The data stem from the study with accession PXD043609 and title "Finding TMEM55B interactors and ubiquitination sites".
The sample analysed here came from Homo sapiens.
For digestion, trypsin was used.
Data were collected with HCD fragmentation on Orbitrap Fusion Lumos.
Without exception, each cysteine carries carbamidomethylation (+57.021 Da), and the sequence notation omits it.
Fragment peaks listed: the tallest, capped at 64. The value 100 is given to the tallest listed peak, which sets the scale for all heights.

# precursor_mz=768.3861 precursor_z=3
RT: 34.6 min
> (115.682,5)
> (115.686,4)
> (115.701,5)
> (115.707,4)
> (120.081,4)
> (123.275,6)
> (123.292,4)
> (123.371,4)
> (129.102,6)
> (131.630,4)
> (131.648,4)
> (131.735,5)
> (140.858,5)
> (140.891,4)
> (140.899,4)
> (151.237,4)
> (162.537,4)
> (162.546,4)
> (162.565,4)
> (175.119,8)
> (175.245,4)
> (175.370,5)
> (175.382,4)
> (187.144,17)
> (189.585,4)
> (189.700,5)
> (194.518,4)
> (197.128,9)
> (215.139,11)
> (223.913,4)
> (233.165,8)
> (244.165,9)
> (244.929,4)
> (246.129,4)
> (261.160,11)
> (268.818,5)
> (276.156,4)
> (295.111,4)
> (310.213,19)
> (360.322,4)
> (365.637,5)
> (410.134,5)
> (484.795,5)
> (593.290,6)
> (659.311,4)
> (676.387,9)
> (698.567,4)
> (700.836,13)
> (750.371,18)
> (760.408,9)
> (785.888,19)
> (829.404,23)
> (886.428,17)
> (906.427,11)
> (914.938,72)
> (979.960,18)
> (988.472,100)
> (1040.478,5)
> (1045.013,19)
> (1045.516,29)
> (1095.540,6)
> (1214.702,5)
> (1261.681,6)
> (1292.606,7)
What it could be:
#1 LTIFGNSAVSQPASSSNHSSRR (99%)
PTMs: none
Calculated mass: 2302.1414 Da
Share of listed intensity explained: 68%
Organism: Homo sapiens
Order not shown by the fragments: S10-Q11, P12-R21
Marked peaks:
ion	m/z
y(19)++	988.472
y(18)++	914.938
y(20)++ isotope	1045.516
y(16)++	829.404
b(3)-H2O+	310.213
y(15)++	785.888
y(20)++	1045.013
y(14)++	750.371
y(19)-NH3++	979.960
y(17)++	886.428
a(2)+	187.144
y(13)++	700.836
b(2)+	215.139
y(18)-NH3++	906.427
internal IF	261.160
b(2)-H2O+	197.128
internal IF-CO	233.165
y(1)+	175.119
y(21)++	1095.540
y(11)++	593.290
Imm-F	120.081